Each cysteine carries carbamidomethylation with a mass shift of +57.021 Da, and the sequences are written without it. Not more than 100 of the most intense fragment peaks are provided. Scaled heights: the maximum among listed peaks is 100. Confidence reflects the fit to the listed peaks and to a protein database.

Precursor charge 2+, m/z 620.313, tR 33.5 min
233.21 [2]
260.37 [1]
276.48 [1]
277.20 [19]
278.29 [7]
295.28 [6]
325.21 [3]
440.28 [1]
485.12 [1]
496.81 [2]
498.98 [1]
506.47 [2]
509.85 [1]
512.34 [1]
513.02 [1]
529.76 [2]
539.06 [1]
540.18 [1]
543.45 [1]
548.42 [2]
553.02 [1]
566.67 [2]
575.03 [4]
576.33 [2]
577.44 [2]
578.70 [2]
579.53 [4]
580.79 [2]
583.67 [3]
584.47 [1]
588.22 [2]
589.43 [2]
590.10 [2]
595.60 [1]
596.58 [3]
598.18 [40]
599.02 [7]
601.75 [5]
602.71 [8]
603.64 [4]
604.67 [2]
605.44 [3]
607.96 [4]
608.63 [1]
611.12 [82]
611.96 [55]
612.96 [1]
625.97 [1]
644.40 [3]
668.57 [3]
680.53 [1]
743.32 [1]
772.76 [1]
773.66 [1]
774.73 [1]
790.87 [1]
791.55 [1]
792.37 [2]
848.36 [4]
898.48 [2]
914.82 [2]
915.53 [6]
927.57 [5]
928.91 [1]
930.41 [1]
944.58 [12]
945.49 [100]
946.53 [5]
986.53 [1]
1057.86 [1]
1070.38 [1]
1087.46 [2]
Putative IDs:
#1 CK[+6.0201]PGFFGDATK[+6.0201] (very strong, 99%)
Modifications: a heavy SILAC label on K2 and a heavy SILAC label on K11 | Formula: C43[13C]12H82N14O16S | Monoisotopic mass: 1238.6157 Da | Share of listed intensity explained: 50% | Bonds covered: 4 of 10 | Protein: Basement membrane-specific heparan sulfate proteoglycan core protein (Hspg2, Q05793) | Location: 795-805 | Taxon: Mus musculus | Neutral mass: 1238.611 Da
Identified fragments: {"277.20": "b2-18", "295.28": "b2", "325.21": "y3", "611.12": "p-18^2+", "644.40": "y6", "848.36": "y8", "915.53": "b8", "927.57": "y9-18", "945.49": "y9", "946.53": "y9 isotope"}

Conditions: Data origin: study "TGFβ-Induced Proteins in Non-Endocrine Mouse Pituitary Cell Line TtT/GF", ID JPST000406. This one is from Mus musculus. Conditions of this sample: strain: TtT/GF; material: cultured cells; silac mix: vehicle (light) and TGFβ (heavy); fraction: fraction 18. The peptides come from proteins digested with trypsin. Instrument for these spectra: LTQ Orbitrap. Low-resolution MS/MS; allow 0.5 m/z on fragment masses.